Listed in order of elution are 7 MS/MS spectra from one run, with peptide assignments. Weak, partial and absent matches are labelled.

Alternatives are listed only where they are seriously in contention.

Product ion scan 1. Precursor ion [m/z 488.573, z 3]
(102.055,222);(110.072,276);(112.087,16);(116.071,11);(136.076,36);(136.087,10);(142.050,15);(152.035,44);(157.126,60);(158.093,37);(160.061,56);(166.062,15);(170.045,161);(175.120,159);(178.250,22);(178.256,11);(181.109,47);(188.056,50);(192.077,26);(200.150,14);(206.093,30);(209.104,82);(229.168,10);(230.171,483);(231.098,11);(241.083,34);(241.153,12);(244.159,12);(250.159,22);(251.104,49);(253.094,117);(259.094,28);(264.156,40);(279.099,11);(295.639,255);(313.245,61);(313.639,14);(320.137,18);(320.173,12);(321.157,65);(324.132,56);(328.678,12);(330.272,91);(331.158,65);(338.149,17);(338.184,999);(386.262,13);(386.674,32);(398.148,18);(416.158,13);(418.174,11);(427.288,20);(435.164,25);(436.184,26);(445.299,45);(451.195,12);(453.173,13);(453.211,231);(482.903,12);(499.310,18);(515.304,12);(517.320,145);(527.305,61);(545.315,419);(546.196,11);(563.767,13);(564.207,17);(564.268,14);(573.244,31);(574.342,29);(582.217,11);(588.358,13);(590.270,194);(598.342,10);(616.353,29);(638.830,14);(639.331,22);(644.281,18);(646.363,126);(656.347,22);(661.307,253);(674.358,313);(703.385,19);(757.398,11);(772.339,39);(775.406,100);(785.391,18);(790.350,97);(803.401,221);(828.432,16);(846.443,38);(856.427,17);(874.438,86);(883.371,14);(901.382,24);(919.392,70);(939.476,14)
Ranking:
- [TMT6plex]-SK[Succinyl]EEAHDYR - 0.90
Marked peaks: 175.12 = y1; 338.18 = y2; 453.21 = y3; 590.27 = y4; 295.64 = y4(2+); 661.31 = y5; 331.16 = y5(2+); 790.35 = y6; 919.39 = y7; 545.32 = b2; 674.36 = b3; 803.40 = b4; 874.44 = b5; 563.77 = b7(2+); 158.09 = y1-17; 320.17 = y2-18; 321.16 = y2-17; 436.18 = y3-17; 573.24 = y4-17; 644.28 = y5-17; 772.34 = y6-18; 386.67 = y6-18(2+); 901.38 = y7-18; 451.20 = y7-18(2+); 527.31 = b2-18; 264.16 = b2-18(2+); 656.35 = b3-18; 328.68 = b3-18(2+); 785.39 = b4-18; 856.43 = b5-18; 517.32 = a2; 646.36 = a3; 775.41 = a4; 846.44 = a5; 181.11 = int AH-28; 209.10 = int AH; 231.10 = int EE-28; 241.08 = int EE-18; 251.10 = int DY-28; 253.09 = int HD; 259.09 = int EE; 279.10 = int DY; 320.14 = int EAH-18; 324.13 = int AHD; 338.15 = int EAH; 416.16 = int HDY; 453.17 = int EAHD; 102.06 = Imm-E; 110.07 = Imm-H; 112.09 = Imm-R-17; 136.08 = Imm-Y; 230.17 = whole tag; 564.27 = b7(2+) M+1

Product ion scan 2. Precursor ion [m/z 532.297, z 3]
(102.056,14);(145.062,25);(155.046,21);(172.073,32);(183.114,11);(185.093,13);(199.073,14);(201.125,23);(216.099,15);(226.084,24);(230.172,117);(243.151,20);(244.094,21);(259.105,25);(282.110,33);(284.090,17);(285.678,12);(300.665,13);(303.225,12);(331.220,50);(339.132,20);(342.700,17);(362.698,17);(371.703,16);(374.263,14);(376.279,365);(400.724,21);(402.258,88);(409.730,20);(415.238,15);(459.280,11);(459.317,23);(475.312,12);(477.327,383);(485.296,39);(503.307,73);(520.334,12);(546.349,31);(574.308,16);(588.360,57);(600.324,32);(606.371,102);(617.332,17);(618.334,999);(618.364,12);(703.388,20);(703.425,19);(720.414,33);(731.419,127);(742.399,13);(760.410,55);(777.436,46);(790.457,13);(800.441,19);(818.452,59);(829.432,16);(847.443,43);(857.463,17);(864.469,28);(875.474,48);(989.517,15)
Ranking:
- [TMT6plex]-TATDISGNETK[TMT6plex] - 0.99
Marked peaks: 376.28 = y1; 477.33 = y2; 606.37 = y3; 720.41 = y4; 777.44 = y5; 864.47 = y6; 331.22 = b1; 402.26 = b2; 503.31 = b3; 618.33 = b4; 731.42 = b5; 818.45 = b6; 875.47 = b7; 989.52 = b8; 459.32 = y2-18; 588.36 = y3-18; 703.39 = y4-17; 760.41 = y5-17; 847.44 = y6-17; 485.30 = b3-18; 600.32 = b4-18; 800.44 = b6-18; 857.46 = b7-18; 303.23 = a1; 374.26 = a2; 475.31 = a3; 703.43 = a5; 790.46 = a6; 145.06 = int SG; 172.07 = int GN; 183.11 = int IS-18; 201.13 = int IS; 216.10 = int NE-28; 226.08 = int NE-18; 244.09 = int NE; 259.11 = int SGN; 102.06 = Imm-E; 230.17 = whole tag

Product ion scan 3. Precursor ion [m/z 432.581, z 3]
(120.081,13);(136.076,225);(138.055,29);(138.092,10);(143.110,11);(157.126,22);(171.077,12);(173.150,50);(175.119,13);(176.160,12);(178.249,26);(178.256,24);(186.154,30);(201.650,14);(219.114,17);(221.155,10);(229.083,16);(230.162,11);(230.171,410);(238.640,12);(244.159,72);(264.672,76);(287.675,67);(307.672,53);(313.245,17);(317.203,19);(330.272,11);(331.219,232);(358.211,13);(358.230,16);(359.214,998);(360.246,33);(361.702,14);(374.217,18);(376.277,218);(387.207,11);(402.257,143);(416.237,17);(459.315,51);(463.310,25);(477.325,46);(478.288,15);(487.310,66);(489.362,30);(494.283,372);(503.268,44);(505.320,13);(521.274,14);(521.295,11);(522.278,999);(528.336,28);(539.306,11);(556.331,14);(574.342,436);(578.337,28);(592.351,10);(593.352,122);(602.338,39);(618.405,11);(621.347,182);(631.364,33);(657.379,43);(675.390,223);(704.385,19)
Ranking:
- [TMT6plex]-EYVTD[Dehydrated]TK[TMT6plex] - 0.80
- [TMT6plex]-EYVTDT[Dehydrated]K[TMT6plex] - 0.10
Positional isomers that this scan does not fully resolve.
Marked peaks for the first candidate: 376.28 = y1; 477.33 = y2; 574.34 = y3; 287.68 = y3(2+); 675.39 = y4; 359.21 = b1; 522.28 = b2; 621.35 = b3; 459.32 = y2-18; 230.16 = y2-18(2+); 556.33 = y3-18; 657.38 = y4-18; 704.39 = b4-18; 331.22 = a1; 494.28 = a2; 593.35 = a3; 136.08 = Imm-Y; 230.17 = whole tag

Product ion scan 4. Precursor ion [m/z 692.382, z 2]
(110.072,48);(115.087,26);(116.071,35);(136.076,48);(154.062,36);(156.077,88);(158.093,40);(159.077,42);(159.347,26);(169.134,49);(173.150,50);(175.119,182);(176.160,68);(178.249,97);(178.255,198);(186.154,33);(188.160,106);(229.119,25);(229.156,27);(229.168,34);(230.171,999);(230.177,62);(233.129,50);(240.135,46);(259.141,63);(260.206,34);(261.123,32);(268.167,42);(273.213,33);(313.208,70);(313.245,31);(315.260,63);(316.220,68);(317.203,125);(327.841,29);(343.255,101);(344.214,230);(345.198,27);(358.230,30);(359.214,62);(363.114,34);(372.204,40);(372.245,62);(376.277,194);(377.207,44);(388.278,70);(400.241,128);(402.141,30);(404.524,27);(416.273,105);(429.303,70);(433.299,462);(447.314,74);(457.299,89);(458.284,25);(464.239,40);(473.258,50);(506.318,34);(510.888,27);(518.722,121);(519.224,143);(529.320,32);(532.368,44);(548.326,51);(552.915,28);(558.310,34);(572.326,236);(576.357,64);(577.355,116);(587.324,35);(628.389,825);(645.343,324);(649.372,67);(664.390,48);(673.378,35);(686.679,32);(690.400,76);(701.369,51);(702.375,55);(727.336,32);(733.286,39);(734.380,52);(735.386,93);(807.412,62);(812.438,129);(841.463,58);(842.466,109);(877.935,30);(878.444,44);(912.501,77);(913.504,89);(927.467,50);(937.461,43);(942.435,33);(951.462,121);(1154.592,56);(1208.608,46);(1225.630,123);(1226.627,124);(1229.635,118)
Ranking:
- [TMT6plex]-NIDYTN[Deamidated]GK[TMT6plex] - 0.99
Marked peaks: 376.28 = y1; 433.30 = y2; 548.33 = y3; 649.37 = y4; 812.44 = y5; 927.47 = y6; 464.24 = y6(2+); 344.21 = b1; 457.30 = b2; 572.33 = b3; 735.39 = b4; 951.46 = b6; 416.27 = y2-17; 316.22 = a1; 429.30 = a2; 136.08 = Imm-Y; 230.17 = whole tag

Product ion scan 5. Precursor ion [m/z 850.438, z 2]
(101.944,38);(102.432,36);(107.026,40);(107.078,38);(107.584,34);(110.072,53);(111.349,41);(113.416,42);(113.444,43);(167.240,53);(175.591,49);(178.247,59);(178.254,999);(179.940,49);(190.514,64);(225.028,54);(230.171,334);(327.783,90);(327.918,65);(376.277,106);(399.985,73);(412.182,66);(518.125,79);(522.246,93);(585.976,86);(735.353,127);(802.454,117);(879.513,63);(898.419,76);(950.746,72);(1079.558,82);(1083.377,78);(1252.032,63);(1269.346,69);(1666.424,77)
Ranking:
- [TMT6plex]-M[Dioxidation]EVNYPEAEK[TMT6plex] - 0.90
Marked peaks: 376.28 = y1; 802.45 = y5; 1079.56 = y7; 522.25 = b2; 735.35 = b4; 898.42 = b5; 230.17 = whole tag

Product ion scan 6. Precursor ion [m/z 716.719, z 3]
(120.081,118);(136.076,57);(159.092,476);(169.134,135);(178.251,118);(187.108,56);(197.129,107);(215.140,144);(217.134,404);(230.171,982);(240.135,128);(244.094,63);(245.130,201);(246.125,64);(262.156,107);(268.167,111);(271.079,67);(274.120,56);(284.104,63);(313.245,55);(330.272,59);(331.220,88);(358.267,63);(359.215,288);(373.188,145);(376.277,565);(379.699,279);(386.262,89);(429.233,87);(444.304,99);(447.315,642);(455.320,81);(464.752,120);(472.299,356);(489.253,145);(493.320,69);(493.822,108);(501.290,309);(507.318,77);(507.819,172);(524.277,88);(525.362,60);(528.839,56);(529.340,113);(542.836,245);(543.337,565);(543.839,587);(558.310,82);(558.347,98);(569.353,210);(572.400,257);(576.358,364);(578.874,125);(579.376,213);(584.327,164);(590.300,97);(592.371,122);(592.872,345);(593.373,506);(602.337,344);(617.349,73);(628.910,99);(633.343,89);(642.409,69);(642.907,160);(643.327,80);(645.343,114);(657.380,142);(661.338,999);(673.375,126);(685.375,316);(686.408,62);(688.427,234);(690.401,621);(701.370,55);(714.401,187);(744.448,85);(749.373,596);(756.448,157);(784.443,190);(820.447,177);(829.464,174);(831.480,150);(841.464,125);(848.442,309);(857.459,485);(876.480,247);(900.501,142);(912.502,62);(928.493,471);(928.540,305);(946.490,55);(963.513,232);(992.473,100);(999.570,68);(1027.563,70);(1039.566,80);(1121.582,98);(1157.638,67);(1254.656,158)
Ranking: no confident match

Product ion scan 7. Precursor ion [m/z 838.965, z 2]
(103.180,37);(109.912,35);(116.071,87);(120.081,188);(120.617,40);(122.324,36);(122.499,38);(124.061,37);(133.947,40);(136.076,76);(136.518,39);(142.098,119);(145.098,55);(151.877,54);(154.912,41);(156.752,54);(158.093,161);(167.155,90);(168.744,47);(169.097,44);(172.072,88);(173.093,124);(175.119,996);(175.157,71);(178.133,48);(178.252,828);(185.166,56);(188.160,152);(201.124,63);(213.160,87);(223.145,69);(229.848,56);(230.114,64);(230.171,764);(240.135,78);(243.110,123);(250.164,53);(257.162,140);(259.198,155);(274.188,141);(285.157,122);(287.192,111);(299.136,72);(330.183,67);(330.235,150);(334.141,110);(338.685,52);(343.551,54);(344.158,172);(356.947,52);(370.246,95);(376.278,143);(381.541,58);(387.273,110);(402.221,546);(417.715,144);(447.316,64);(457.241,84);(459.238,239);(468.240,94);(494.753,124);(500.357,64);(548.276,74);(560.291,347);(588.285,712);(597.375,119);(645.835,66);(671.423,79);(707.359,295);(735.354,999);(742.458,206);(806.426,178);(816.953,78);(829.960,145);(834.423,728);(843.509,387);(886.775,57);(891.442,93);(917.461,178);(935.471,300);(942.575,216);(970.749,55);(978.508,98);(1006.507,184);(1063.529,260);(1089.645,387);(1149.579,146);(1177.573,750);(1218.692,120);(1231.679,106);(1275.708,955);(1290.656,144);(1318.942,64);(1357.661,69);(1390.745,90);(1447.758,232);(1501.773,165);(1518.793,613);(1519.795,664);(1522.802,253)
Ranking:
- [TMT6plex]-GDGQ[Deamidated]FVTAGNIIVR - 0.99
Marked peaks: 175.12 = y1; 274.19 = y2; 387.27 = y3; 500.36 = y4; 671.42 = y6; 742.46 = y7; 843.51 = y8; 942.58 = y9; 1089.65 = y10; 1218.69 = y11; 1275.71 = y12; 1390.75 = y13; 287.19 = b1; 402.22 = b2; 459.24 = b3; 588.29 = b4; 735.35 = b5; 834.42 = b6; 935.47 = b7; 1006.51 = b8; 1063.53 = b9; 1177.57 = b10; 1290.66 = b11; 158.09 = y1-17; 257.16 = y2-17; 370.25 = y3-17; 597.38 = y5-17; 917.46 = b7-18; 259.20 = a1; 560.29 = a4; 707.36 = a5; 806.43 = a6; 978.51 = a8; 1149.58 = a10; 829.96 = p-18(2+); 145.10 = int TA-28; 172.07 = int GN; 173.09 = int TA; 185.17 = int IV-28; 201.12 = int VT; 213.16 = int IV; 230.11 = int TAG; 243.11 = int AGN; 285.16 = int GNI; 334.14 = int GQ[Deamidated]F; 344.16 = int TAGN; 120.08 = Imm-F; 230.17 = whole tag

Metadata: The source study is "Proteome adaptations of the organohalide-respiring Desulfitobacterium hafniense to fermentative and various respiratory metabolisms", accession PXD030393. The sample was taken from Desulfitobacterium hafniense DCB-2. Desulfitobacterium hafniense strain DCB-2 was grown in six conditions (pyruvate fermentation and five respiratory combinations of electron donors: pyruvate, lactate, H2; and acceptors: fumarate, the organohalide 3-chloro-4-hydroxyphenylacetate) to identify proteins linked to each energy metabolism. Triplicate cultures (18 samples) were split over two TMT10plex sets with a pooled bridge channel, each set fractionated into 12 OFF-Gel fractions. Experimental condition: strain: DCB-2; material: cells; extract: OFF-Gel peptide fraction; fraction: 01. Digestion was done with trypsin. MS/MS on Orbitrap Fusion Lumos, fragmentation by HCD.